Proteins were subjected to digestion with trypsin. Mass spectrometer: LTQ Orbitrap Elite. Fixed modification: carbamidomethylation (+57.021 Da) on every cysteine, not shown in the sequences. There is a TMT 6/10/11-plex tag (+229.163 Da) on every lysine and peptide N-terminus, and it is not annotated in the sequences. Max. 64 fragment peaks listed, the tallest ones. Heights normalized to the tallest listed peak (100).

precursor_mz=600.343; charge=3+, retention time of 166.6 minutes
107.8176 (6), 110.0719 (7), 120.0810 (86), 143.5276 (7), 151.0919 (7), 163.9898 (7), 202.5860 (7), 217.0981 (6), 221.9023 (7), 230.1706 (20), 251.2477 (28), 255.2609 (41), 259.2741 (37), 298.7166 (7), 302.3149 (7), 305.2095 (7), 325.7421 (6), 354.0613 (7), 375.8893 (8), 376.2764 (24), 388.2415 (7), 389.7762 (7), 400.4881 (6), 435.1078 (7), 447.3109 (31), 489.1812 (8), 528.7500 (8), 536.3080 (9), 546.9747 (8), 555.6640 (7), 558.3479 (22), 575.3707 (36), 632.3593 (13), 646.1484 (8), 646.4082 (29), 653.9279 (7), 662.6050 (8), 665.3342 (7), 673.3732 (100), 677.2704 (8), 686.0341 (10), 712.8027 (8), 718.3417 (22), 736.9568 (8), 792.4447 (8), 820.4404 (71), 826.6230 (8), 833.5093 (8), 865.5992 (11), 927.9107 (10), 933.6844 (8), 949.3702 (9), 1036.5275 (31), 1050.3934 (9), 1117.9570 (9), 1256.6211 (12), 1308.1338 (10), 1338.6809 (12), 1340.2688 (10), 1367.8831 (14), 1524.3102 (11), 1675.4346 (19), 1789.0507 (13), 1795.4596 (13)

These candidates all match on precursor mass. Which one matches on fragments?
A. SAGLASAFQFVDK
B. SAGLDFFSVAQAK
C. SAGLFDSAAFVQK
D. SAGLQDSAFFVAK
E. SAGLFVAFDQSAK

The peptide is SAGLDFFSVAQAK (B).

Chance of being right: 99%
Assigned peaks: 673.3732 b_5, 120.0810 imm(F), 820.4404 b_6, 575.3707 y_3, 1036.5275 b_8-18, 447.3109 y_2, 646.4082 y_4, 376.2764 y_1, 558.3479 b_4, 230.1706 tag ion, 792.4447 a_6, 388.2415 b_2